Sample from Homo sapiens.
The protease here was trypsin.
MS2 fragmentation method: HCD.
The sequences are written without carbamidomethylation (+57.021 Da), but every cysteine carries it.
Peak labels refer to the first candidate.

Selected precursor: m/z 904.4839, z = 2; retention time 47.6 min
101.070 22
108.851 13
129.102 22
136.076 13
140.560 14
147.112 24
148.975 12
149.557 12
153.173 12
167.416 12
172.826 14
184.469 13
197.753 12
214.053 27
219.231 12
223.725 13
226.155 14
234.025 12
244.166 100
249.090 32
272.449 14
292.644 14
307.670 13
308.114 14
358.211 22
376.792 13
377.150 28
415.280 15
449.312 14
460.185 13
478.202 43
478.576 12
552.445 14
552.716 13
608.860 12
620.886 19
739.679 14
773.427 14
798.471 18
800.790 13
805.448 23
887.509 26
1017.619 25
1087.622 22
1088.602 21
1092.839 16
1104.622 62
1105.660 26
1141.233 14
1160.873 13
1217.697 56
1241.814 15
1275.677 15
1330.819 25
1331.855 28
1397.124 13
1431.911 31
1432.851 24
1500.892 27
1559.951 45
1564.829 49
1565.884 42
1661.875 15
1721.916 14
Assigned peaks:
147.112	y1
244.166	y2
358.211	y3
1104.622	y9
1217.697	y10
249.090	b2
377.150	b3
478.202	b4
1564.829	b13
1661.875	b14
129.102	y1-H2O
226.155	y2-H2O
460.185	b4-H2O
101.070	Imm-Q
136.076	Imm-Y
Interpretation: TM(ox)QTLLSLVRQYNPK - very strong
Molecular formula: C79H134N22O24S; Monoisotopic mass: 1806.9662 Da; Intensity explained: 37%; Bond coverage: 8 of 14; Source protein: Hypoxanthine-guanine phosphoribosyltransferase (HPRT1, P00492); Residues: 142-156; Protein's organism: Homo sapiens; Precursor neutral mass: 1806.953 Da; Order not shown by the fragments: T1-M2, S7-Y12